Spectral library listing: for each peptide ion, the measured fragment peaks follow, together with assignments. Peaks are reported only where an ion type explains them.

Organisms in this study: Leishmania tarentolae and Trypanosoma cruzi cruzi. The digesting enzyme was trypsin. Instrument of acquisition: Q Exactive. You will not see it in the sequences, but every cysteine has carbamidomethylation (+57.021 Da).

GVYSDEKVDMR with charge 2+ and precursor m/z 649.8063
129.102|431 "a2"
136.075|878 "imm(Y)"
157.098|131 "b2"
175.119|125 "y1"
306.159|1000 "y2"
472.240|108 "internal-DEKV"
490.234|122 "y8 2+"
571.759|308 "y9 2+"
640.792|139 "precursor-H2O 2+"
777.396|208 "y6"
892.415|174 "y7"
979.449|382 "y8"
993.437|135 "b9"
1142.504|279 "y9"
Confidence: confident